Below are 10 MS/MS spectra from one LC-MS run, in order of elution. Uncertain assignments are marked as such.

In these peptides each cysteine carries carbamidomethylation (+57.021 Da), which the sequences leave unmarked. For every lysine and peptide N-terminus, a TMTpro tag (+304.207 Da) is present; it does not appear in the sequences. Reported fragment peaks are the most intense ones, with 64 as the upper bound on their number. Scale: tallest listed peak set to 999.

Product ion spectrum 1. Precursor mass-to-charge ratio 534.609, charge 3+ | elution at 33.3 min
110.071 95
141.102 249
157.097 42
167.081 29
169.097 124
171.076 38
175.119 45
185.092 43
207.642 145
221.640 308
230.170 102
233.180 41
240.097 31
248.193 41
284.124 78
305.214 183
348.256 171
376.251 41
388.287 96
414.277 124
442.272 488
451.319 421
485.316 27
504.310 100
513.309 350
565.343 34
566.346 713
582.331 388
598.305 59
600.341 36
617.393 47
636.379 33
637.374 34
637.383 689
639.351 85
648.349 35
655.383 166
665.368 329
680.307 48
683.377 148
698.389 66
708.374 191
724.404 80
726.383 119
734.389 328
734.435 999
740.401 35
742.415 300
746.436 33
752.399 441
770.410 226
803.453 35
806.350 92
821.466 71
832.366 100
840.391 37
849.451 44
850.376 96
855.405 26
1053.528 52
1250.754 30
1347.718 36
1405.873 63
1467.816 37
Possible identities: {"HAS[Phospho]TSPADK": "medium", "HAST[Phospho]SPADK": "very low", "HASTS[Phospho]PADK": "very low"}
Positional isomers that this scan does not fully resolve.
Measured neutral mass: 1600.805 Da
Fragment assignments, taking the likeliest candidate: 451.319 (y1), 566.346 (y2), 637.383 (y3), 734.435 (y4), 821.466 (y5), 442.272 (b1), 221.640 (b1++), 513.309 (b2), 680.307 (b3), 803.453 (y5-H2O), 582.331 (b3-H3PO4), 683.377 (b4-H3PO4), 770.410 (b5-H3PO4), 850.376 (b5-H2O), 1053.528 (b8-H3PO4), 414.277 (a1), 485.316 (a2), 141.102 (PA-CO internal), 157.097 (SP-CO internal), 167.081 (SP-H2O internal), 169.097 (PA internal), 185.092 (SP internal), 284.124 (PAD internal), 110.071 (immonium H), 305.214 (intact tag)

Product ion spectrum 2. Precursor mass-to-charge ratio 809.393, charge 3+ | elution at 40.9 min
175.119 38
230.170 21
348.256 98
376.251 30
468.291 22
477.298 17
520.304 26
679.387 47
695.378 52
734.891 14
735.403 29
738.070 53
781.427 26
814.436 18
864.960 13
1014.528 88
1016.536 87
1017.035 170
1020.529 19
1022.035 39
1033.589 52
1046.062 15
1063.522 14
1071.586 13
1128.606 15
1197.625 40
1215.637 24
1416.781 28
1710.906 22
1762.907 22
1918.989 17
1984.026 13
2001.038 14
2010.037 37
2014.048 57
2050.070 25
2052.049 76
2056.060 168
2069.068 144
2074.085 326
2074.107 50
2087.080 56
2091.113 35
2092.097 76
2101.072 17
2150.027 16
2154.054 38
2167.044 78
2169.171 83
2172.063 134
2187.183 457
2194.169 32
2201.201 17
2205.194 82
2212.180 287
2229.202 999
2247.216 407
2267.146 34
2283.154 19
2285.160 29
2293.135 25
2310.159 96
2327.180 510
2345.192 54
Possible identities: {"GGTPAGS[Phospho]TRGS[Phospho]PTRPNPPVR": "medium", "GGT[Phospho]PAGSTRGS[Phospho]PTRPNPPVR": "very low", "GGTPAGS[Phospho]TRGSPT[Phospho]RPNPPVR": "very low"}
Positional isomers that this scan does not fully resolve.
Measured neutral mass: 2425.157 Da
Fragment assignments, taking the likeliest candidate: 175.119 (y1), 468.291 (y4), 679.387 (y6), 1033.589 (y9), 520.304 (b3), 1416.781 (y13-H3PO4), 814.436 (b7-H3PO4), 1071.586 (b9-H3PO4), 1128.606 (b10-H3PO4)

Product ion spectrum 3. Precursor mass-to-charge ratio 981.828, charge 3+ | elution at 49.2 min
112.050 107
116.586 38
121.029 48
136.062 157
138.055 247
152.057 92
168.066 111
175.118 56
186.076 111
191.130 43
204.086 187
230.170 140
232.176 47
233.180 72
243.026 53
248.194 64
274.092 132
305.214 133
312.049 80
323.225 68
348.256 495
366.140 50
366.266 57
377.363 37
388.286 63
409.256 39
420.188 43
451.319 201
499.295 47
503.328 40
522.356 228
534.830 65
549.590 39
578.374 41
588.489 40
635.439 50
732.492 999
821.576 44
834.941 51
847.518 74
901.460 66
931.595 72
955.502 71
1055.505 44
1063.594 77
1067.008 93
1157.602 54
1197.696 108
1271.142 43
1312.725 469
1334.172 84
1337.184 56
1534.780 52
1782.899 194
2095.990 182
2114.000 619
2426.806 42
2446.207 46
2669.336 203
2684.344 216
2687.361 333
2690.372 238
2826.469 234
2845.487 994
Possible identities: {"GHKHEDGTQS[Phospho]DSEDPLAK": "medium", "GHKHEDGT[Phospho]QSDSEDPLAK": "very low"}
Positional isomers that this scan does not fully resolve.
Measured neutral mass: 2942.462 Da
Fragment assignments, taking the likeliest candidate: 451.319 (y1), 522.356 (y2), 635.439 (y3), 732.492 (y4), 847.518 (y5), 1063.594 (y7), 499.295 (b2), 931.595 (b3), 534.830 (b4++), 1197.696 (b5), 1312.725 (b6), 1782.899 (b11-H3PO4), 2114.000 (b14-H3PO4), 305.214 (intact tag)

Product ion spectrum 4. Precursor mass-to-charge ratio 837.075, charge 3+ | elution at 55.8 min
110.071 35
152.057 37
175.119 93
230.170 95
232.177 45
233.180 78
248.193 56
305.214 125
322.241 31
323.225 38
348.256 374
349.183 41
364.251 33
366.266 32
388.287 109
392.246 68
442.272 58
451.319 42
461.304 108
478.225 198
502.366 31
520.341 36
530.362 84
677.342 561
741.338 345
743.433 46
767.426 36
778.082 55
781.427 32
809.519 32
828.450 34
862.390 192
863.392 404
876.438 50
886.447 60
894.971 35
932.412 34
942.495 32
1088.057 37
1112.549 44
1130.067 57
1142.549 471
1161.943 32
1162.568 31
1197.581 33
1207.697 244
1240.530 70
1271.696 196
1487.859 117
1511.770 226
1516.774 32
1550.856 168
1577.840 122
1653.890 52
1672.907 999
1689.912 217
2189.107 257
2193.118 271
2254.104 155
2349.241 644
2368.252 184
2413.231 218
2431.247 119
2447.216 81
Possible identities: {"SM[Oxidation]SDPKPLS[Phospho]PTADESSR": "fairly high"}
Formula: C89[13C]14H172N23[15N]4O40PS | Monoisotopic mass: 2508.2064 Da | Measured neutral mass: 2508.203 Da
Fragment assignments: 175.119 (y1), 349.183 (y3), 478.225 (y4), 862.390 (y8), 392.246 (b1), 741.338 (b4), 876.438 (y13-NH3++), 677.342 (b4-CH4SO), 364.251 (a1), 305.214 (intact tag)

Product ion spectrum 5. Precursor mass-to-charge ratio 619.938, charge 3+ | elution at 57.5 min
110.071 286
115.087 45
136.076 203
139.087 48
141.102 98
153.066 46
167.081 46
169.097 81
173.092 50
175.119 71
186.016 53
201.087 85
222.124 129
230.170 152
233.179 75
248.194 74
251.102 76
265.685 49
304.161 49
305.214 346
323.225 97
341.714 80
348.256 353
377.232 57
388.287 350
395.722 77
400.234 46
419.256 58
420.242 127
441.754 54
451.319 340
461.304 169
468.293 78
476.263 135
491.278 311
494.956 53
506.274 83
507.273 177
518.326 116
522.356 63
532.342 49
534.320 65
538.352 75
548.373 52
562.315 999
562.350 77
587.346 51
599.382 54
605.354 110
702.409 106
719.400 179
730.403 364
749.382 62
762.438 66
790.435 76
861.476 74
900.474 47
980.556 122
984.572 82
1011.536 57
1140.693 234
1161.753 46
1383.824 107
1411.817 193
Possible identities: {"GVGSNAATS[Phospho]QM[Oxidation]AGGYS": "low", "GVGSNAAT[Phospho]SQM[Oxidation]AGGYS": "very low", "GVGSNAATSQM[Oxidation]AGGYS[Phospho]": "very low"}
Positional isomers that this scan does not fully resolve.
Measured neutral mass: 1856.792 Da
Fragment assignments, taking the likeliest candidate: 461.304 (b2), 518.326 (b3), 605.354 (b4), 719.400 (b5), 790.435 (b6), 861.476 (b7), 251.102 (y2-H2O), 587.346 (b4-H2O), 762.438 (a6), 136.076 (immonium Y), 305.214 (intact tag)

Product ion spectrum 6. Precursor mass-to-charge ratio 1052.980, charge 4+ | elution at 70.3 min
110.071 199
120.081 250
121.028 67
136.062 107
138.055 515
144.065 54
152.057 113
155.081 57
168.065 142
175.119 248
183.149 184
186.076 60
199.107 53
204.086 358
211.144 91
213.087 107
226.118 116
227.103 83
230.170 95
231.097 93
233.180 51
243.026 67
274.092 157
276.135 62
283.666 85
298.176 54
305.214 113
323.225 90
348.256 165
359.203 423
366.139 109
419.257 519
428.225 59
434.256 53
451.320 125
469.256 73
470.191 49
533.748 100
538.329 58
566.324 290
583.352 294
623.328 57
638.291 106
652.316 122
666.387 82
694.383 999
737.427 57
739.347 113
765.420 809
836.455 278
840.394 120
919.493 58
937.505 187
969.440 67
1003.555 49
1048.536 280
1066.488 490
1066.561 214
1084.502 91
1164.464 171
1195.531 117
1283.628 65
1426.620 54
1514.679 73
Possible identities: {"NFQAATEPISNSENIHNGSLEQTEEPETSSHS[Phospho]PSR": "fairly high"}
Formula: C165[13C]7H268N49[15N]2O70P | Monoisotopic mass: 4207.8892 Da | Measured neutral mass: 4207.891 Da
Fragment assignments: 175.119 (y1), 359.203 (y3), 1164.464 (y10), 419.257 (b1), 566.324 (b2), 694.383 (b3), 765.420 (b4), 836.455 (b5), 937.505 (b6), 428.225 (y4-H3PO4), 652.316 (y6-H3PO4), 739.347 (y7-H3PO4), 840.394 (y8-H3PO4), 969.440 (y9-H3PO4), 1066.488 (y10-H3PO4), 533.748 (y10-H3PO4++), 1195.531 (y11-H3PO4), 919.493 (b6-H2O), 1048.536 (b7-H2O), 538.329 (a2), 666.387 (a3), 737.427 (a4), 183.149 (PI-CO internal), 199.107 (EP-CO internal), 211.144 (PI internal), 213.087 (TE-H2O internal), 227.103 (EP internal), 231.097 (TE internal), 276.135 (FQ internal), 298.176 (PIS internal), 110.071 (immonium H), 120.081 (immonium F), 305.214 (intact tag)

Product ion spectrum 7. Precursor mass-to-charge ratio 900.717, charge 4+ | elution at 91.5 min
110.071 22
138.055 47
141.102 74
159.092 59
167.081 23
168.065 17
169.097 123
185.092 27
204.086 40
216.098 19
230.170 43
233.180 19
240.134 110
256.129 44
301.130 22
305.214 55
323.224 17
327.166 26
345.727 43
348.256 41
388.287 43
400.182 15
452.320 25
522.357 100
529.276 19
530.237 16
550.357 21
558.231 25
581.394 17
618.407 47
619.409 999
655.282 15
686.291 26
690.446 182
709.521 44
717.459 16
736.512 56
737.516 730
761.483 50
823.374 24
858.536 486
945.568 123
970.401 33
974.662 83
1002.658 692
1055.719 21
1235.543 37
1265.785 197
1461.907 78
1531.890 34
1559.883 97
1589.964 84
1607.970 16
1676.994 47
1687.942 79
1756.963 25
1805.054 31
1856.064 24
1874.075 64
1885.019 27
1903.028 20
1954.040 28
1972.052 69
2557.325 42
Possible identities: {"KPPAPPS[Phospho]PVQSQS[Phospho]PSTNWSPAAPAK": "fairly high"}
Formula: C137[13C]21H252N34[15N]6O50P2 | Monoisotopic mass: 3598.8408 Da | Measured neutral mass: 3598.839 Da
Fragment assignments: 522.357 (y2), 619.409 (y3), 690.446 (y4), 345.727 (y4++), 761.483 (y5), 858.536 (y6), 945.568 (y7), 737.516 (b1), 1002.658 (b4), 550.357 (b5++), 1559.883 (b9), 1687.942 (b10), 1903.028 (b12), 1265.785 (b7-H3PO4), 1461.907 (b9-H3PO4), 1589.964 (b10-H3PO4), 1676.994 (b11-H3PO4), 1756.963 (b11-H2O), 1805.054 (b12-H3PO4), 1885.019 (b12-H2O), 1972.052 (b13-H3PO4), 2557.325 (b18-H3PO4), 709.521 (a1), 974.662 (a4), 1531.890 (a9), 141.102 (PA-CO internal), 167.081 (PS-H2O internal), 169.097 (PA internal), 185.092 (PS internal), 216.098 (QS internal), 240.134 (PAA internal), 256.129 (SPA internal), 301.130 (NW internal), 327.166 (SPAA internal), 400.182 (PSTN internal), 558.231 (PPS[Phospho]PV internal), 686.291 (PPS[Phospho]PVQ internal), 159.092 (immonium W), 305.214 (intact tag)

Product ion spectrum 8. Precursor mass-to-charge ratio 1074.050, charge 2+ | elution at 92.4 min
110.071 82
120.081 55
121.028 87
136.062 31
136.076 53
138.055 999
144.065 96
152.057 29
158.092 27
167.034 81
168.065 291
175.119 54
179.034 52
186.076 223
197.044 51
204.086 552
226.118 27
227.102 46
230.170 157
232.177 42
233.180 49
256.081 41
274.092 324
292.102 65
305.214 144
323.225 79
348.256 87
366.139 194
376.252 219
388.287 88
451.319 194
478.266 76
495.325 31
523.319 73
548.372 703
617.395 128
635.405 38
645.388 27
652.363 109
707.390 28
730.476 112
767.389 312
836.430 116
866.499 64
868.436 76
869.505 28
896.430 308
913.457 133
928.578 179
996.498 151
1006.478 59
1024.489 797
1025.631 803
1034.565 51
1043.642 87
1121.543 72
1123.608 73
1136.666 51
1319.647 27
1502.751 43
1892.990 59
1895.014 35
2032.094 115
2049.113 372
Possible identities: {"AFEDEQPPTLS[Phospho]PK": "high"}
Formula: C81[13C]14H150N17[15N]4O32P | Monoisotopic mass: 2146.0844 Da | Measured neutral mass: 2146.085 Da
Fragment assignments: 451.319 (y1), 548.372 (y2), 1123.608 (y7), 376.252 (b1), 523.319 (b2), 652.363 (b3), 767.389 (b4), 896.430 (b5), 1024.489 (b6), 1121.543 (b7), 1319.647 (b9), 617.395 (y3-H3PO4), 730.476 (y4-H3PO4), 928.578 (y6-H3PO4), 1025.631 (y7-H3PO4), 1006.478 (b6-H2O), 348.256 (a1), 495.325 (a2), 868.436 (a5), 996.498 (a6), 226.118 (QP internal), 120.081 (immonium F), 305.214 (intact tag)

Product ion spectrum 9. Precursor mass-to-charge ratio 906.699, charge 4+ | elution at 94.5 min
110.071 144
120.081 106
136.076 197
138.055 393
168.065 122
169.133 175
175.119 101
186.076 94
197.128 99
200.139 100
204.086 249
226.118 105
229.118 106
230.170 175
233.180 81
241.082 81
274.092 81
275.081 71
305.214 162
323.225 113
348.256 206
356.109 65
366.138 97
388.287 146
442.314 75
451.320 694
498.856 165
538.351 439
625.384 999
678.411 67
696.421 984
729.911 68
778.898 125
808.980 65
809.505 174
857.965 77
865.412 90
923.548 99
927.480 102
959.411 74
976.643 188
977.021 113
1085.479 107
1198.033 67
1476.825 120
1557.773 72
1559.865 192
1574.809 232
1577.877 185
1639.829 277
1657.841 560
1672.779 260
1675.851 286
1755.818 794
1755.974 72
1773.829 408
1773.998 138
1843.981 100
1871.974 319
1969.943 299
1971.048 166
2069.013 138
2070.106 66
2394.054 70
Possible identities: {"KGSIS[Phospho]S[Phospho]TQDTPVVVEEDCNLASSK": "very low", "KGS[Phospho]IS[Phospho]STQDTPVVVEEDCNLASSK": "very low", "KGS[Phospho]ISS[Phospho]TQDTPVVVEEDCNLASSK": "very low", "KGSIS[Phospho]ST[Phospho]QDTPVVVEEDCNLASSK": "very low"}
Positional isomers that this scan does not fully resolve.
Measured neutral mass: 3622.767 Da
Fragment assignments, taking the likeliest candidate: 451.320 (y1), 538.351 (y2), 625.384 (y3), 696.421 (y4), 809.505 (y5), 923.548 (y6), 1672.779 (b9), 1773.829 (b10), 1969.943 (b12), 2069.013 (b13), 678.411 (y4-H2O), 976.643 (b4-H2O), 1574.809 (b9-H3PO4), 1675.851 (b10-H3PO4), 1755.818 (b10-H2O), 1871.974 (b12-H3PO4), 1971.048 (b13-H3PO4), 2070.106 (b14-H3PO4), 169.133 (PV-CO internal), 197.128 (PV internal), 229.118 (VE internal), 275.081 (CN internal), 305.214 (intact tag)

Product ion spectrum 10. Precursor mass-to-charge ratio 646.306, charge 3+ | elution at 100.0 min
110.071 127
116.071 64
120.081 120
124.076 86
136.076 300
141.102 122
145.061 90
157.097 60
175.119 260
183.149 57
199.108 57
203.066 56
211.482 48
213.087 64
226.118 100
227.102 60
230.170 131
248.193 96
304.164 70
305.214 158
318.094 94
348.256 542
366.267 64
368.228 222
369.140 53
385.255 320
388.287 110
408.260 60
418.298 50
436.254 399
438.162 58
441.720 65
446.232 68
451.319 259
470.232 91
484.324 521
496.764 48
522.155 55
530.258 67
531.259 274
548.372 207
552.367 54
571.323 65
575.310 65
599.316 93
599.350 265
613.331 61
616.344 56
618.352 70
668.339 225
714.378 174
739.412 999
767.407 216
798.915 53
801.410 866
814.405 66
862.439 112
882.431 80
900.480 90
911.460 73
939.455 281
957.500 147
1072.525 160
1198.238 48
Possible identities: {"MYS[Phospho]VDGVSDDVPIR": "high"}
Formula: C74[13C]7H131N18[15N]2O30PS | Monoisotopic mass: 1935.8974 Da | Measured neutral mass: 1935.896 Da
Fragment assignments: 175.119 (y1), 385.255 (y3), 484.324 (y4), 599.350 (y5), 714.378 (y6), 801.410 (y7), 900.480 (y8), 957.500 (y9), 1072.525 (y10), 436.254 (b1), 599.316 (b2), 368.228 (y3-NH3), 668.339 (b3-H3PO4), 767.407 (b4-H3PO4), 882.431 (b5-H3PO4), 939.455 (b6-H3PO4), 408.260 (a1), 571.323 (a2), 157.097 (GV internal), 203.066 (SD internal), 318.094 (SDD internal), 136.076 (immonium Y), 305.214 (intact tag)

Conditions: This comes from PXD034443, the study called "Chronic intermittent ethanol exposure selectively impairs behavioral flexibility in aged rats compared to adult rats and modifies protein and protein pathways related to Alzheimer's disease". Sample species: Rattus norvegicus. Experimental condition: material: hippocampus; time: aged (70 weeks old at start); extract: phosphopeptide enrichment; tmt mix: ethanol gavage and water gavage rats; fraction: 5. The digesting enzyme was trypsin. Mass spectrometer: Q Exactive HF.